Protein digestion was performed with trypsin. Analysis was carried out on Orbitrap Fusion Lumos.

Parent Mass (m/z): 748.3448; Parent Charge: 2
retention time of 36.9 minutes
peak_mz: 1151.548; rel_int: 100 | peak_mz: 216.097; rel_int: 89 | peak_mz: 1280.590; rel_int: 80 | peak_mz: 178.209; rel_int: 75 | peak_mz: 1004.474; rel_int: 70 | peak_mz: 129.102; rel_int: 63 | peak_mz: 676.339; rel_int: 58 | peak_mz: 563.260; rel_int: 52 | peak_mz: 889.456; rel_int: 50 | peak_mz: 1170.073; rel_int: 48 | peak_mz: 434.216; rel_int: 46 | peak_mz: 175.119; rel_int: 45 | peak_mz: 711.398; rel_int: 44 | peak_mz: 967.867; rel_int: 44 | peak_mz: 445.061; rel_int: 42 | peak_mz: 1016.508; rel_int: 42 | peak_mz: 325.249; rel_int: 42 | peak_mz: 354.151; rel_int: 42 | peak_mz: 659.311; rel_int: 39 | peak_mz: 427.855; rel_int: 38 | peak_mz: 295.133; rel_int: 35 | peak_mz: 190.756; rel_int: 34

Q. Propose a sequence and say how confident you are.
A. SQEFDNVIEVC(+57.02)R
P(correct): 99%

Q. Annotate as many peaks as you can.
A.
* 175.119 = y(1)
* 216.097 = b(2)
* 434.216 = y(3)
* 563.260 = y(4)
* 659.311 = y(5)-NH3
* 676.339 = y(5)
* 889.456 = y(7)
* 1004.474 = y(8)
* 1151.548 = y(9)
* 1280.590 = y(10)

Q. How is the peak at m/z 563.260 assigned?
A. At m/z 563.260: y(4), corresponding to the last 4 residues (EVCR), charge 1+.

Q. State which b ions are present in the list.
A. b2.

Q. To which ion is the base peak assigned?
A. At m/z 1151.548: y(9), corresponding to the last 9 residues (FDNVIEVCR), charge 1+.

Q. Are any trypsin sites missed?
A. No missed sites.